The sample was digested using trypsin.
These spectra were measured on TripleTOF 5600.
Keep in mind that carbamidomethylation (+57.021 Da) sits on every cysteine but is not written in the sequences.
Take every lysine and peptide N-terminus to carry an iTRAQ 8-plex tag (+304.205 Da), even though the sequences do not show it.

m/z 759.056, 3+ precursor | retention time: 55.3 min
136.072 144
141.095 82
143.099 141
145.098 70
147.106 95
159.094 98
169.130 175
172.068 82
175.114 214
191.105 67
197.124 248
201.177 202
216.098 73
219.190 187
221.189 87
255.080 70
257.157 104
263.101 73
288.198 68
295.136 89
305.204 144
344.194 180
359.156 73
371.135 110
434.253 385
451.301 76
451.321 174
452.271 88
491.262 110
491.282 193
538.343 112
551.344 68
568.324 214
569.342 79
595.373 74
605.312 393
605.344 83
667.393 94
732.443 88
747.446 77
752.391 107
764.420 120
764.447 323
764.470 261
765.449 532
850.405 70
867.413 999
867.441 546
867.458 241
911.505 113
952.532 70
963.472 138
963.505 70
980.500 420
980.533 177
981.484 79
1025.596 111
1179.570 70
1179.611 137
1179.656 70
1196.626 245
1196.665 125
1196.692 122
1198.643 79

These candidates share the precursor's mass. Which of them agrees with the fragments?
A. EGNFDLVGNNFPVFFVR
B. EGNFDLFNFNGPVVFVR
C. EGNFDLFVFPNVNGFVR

Choice A, EGNFDLVGNNFPVFFVR. Tally of matched b and y ions: 11 for A, 6 for B and 6 for C.

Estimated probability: 99%
Assigned peaks:
ion	m/z
y2-NH3	257.157
internal-FPV	344.194
b1	434.253
internal-FPVF	491.262
b2	491.282
y4	568.324
b3	605.312
y5	667.393
b4	752.391
y6	764.447
b5-NH3	850.405
b5	867.413
y7	911.505
b6-NH3	963.472
b6	980.500
y10-NH3	1179.611
y10	1196.626